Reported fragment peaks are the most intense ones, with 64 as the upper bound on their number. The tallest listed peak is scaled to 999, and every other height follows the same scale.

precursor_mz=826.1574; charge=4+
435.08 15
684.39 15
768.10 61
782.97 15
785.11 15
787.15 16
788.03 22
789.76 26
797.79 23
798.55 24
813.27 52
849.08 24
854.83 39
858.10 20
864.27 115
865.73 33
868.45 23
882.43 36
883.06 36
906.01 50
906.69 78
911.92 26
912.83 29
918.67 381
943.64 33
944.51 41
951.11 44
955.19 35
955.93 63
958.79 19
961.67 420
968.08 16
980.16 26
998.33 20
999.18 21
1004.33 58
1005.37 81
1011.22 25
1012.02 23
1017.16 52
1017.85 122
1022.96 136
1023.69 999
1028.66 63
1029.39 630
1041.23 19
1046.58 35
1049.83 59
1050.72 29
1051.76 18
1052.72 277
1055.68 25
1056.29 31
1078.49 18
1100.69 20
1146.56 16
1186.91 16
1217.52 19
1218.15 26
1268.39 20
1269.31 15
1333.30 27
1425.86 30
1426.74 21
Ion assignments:
868.45: y8
865.73: y15 2+
864.27: y23 3+
1052.72: b28 3+
1022.96: b27-H2O 3+
Potential peptides: {"FSGEEYDNFLALADKLRADYDIAHTLDAK": "99%"}
Elemental formula: C148H221N37O49
Precursor mass error: +2.0 ppm
Intensity explained: 12%
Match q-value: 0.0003
Protein match: Protein disulfide-isomerase (KIW84_052612, A0A9D4WP68)
Residues: 172-200

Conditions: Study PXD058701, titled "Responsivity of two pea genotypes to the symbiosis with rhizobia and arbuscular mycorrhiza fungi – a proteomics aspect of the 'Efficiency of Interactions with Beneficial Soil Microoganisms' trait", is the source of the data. The sample comes from Lathyrus oleraceus. The sample: strain: k-3358 (low responsive); material: root; treatment: non-inoculated control; time: 4 weeks growth; medium: non-sterile soil. Digestion protease: trypsin. For these measurements the instrument was LTQ Orbitrap and fragmentation was done by CID. Fragment m/z values are accurate only to about 0.5.